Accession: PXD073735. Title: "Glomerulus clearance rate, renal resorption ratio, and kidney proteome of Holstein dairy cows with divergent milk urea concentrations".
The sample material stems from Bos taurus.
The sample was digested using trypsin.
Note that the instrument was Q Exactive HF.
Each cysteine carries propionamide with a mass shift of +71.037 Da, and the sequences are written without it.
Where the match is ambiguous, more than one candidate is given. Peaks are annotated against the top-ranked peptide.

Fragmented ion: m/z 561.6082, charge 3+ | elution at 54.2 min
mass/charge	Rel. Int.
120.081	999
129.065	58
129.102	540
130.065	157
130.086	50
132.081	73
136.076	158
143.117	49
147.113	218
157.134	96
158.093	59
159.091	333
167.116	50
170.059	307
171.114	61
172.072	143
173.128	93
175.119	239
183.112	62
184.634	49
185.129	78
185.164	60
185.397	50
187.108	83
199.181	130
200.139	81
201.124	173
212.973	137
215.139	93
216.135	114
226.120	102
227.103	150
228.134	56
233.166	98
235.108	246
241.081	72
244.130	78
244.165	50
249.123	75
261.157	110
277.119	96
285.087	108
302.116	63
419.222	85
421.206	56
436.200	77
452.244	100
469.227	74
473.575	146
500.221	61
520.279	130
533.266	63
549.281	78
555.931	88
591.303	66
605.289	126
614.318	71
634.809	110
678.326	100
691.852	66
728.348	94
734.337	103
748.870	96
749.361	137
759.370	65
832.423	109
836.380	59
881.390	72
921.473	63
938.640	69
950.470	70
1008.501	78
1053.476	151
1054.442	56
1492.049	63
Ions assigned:
mz,ion
120.08,imm. F
129.10,y1-18
130.09,y1-17
147.11,y1
159.09,imm. W
244.13,y2-17
261.16,y2
302.12,b2
419.22,y4
520.28,y5
555.93,parent-17^3
591.30,y10^2
634.81,y11^2
748.87,y13^2
759.37,b6-18
1053.48,y9
Potential peptides:
- WDLSKFEEQTASNK	99%
Formula: C74H111N19O26
Calculated mass: 1681.7948 Da
Source protein: Elongation factor-like GTPase 1 (EFL1, A0AAA9TE99)
Location: 898-911
Order not shown by the fragments: F6-Q9, A11-S12